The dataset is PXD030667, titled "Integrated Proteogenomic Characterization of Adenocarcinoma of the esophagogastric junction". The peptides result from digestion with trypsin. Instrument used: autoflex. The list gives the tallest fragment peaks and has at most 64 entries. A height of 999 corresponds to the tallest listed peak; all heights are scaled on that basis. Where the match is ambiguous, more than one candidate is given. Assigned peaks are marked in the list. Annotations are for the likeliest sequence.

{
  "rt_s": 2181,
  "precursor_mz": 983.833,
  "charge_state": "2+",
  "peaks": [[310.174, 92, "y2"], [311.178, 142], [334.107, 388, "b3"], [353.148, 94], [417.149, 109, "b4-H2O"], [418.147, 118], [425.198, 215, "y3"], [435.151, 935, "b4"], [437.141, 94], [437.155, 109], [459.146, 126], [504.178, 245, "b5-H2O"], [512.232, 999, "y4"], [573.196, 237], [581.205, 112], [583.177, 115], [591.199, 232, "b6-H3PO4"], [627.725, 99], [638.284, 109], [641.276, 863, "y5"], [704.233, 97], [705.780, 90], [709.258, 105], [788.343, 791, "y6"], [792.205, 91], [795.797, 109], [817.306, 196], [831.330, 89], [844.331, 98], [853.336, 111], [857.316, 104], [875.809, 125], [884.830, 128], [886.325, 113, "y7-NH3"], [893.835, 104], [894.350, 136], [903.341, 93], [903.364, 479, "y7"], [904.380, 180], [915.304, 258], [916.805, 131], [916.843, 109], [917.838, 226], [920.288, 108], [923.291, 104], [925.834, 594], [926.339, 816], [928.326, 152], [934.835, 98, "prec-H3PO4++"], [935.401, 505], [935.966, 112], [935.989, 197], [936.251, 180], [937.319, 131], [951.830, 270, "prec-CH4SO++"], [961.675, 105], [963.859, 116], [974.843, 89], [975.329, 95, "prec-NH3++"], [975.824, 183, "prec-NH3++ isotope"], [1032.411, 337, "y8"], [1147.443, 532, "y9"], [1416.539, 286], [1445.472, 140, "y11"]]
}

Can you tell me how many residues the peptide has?
It has 16 residues.

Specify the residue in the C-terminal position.
K, that is, lysine.

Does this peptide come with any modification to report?
Yes, the following: oxidation on M1 and phosphorylation on S6.

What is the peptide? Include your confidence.
1. M[Oxidation]ADTSS[Phospho]MDEDFESDYK [very likely, 90%]
2. M[Oxidation]ADTS[Phospho]SMDEDFESDYK [long shot, 10%]